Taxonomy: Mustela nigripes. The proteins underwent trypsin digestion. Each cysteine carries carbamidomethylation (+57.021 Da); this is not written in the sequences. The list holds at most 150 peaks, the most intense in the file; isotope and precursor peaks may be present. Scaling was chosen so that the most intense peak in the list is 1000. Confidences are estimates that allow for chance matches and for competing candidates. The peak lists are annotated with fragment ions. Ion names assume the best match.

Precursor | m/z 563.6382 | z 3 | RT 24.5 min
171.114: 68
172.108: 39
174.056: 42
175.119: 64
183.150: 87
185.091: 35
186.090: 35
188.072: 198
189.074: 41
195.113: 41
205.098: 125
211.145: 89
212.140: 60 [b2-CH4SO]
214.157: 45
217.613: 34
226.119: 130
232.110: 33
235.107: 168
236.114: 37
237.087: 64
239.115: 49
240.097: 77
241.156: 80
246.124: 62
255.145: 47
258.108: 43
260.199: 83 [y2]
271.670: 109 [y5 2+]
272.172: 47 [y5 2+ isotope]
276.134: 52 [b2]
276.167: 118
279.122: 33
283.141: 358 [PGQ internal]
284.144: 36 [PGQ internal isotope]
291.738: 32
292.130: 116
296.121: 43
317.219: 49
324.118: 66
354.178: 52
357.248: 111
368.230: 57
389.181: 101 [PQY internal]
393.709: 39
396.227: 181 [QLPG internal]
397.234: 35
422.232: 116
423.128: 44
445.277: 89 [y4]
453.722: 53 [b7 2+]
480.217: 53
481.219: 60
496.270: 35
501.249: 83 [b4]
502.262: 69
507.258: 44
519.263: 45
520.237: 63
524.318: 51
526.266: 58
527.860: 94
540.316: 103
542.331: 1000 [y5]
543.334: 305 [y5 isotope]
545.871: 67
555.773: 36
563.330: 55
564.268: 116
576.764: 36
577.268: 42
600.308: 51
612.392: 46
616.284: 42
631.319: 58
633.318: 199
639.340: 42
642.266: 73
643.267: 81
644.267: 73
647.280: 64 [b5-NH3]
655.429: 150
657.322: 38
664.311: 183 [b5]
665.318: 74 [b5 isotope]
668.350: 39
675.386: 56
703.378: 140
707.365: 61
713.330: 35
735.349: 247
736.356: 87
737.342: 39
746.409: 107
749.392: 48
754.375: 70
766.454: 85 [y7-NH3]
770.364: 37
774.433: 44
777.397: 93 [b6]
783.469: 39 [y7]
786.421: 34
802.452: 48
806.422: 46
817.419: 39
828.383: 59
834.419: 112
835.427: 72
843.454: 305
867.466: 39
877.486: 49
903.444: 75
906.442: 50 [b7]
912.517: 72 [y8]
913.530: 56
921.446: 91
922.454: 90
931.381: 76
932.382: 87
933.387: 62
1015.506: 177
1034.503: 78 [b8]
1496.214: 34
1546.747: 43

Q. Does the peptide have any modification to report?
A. Yes. On the peptide: oxidation on M1.

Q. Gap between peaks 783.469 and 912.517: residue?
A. Gap of 129.048 observed, consistent with residue mass 129.043 for glutamate (E).

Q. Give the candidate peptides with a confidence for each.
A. M(ox)KPQYLEQLPGQLK [secure, 99%]